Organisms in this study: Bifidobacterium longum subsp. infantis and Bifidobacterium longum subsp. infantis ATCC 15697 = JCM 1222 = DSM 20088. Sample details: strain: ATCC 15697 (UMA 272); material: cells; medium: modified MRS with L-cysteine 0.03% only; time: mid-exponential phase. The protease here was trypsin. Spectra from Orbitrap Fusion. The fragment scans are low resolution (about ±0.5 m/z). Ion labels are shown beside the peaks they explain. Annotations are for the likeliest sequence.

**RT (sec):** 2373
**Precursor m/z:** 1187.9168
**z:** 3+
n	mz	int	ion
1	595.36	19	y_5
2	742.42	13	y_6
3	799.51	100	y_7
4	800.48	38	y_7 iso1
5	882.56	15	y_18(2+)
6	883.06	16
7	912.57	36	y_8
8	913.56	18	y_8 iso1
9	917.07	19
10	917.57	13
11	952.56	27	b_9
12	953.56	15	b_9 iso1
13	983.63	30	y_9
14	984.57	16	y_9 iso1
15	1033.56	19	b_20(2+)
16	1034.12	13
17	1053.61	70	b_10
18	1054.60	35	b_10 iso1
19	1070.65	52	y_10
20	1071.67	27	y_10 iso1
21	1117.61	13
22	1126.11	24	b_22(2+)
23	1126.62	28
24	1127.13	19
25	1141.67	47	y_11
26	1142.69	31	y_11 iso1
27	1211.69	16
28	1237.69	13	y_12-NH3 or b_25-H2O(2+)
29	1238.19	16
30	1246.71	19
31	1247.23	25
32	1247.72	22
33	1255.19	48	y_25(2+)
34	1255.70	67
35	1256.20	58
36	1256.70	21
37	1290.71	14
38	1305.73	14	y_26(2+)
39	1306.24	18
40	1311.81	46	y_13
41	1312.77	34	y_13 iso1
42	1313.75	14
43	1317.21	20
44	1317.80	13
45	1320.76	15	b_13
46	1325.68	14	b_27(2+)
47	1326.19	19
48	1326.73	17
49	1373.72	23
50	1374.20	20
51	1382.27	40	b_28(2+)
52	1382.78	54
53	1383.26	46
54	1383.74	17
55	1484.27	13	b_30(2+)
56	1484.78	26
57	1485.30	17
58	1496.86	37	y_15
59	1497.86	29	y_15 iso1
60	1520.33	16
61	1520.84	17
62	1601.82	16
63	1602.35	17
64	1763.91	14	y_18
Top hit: TPGHPEYGLTPGIEM(+15.99)TTGPLGQGLASAIGFAYGER (good)
Calculated mass: 3560.7246 Da; Error: +1.1 ppm; Intensity explained: 56%; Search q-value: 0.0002; From protein: Transketolase (Blon_1096, B7GQV6); Location: 104-138; Organism: Bifidobacterium longum; Order taken from the database: T1-L9, P11-I13, E14-T17, G18-L20, G21-Q22, G23-L24, A31-R35